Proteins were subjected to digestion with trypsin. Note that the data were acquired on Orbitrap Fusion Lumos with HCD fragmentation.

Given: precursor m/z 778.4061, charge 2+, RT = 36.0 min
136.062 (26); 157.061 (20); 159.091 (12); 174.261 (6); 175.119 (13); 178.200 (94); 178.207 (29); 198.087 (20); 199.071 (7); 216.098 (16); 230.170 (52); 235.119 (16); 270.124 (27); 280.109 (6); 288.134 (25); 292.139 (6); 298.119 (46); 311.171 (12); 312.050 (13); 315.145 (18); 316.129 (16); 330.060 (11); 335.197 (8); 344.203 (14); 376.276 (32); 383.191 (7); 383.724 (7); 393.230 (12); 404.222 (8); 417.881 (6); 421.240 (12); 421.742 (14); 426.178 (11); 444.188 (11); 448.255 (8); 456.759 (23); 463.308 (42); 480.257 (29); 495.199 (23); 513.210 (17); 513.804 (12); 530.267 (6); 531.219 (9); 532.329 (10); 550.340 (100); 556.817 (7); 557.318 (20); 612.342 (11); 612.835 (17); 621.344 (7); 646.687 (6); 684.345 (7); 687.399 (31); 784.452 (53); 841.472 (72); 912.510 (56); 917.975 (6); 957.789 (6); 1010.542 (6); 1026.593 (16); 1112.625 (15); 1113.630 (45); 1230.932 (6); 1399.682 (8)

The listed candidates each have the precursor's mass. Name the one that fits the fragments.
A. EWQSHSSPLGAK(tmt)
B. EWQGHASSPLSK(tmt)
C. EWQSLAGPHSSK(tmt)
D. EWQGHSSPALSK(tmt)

Result: C, EWQSLAGPHSSK(tmt). The b and y ions that match come to 6 for A, 6 for B, 14 for C and 6 for D.

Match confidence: 99%
Peak labels:
  376.276 y1
  463.308 y2
  550.340 y3
  687.399 y4
  784.452 y5
  841.472 y6
  421.240 y6++
  912.510 y7
  456.759 y7++
  1112.625 y9
  556.817 y9++
  316.129 b2
  444.188 b3
  531.219 b4
  532.329 y3-H2O
  298.119 b2-H2O
  426.178 b3-H2O
  513.210 b4-H2O
  288.134 a2
  198.087 internal QS-H2O
  216.098 internal QS
  235.119 internal PH
  292.139 internal GPH
  315.145 internal WQ
  159.091 imm W
  230.170 cleaved tag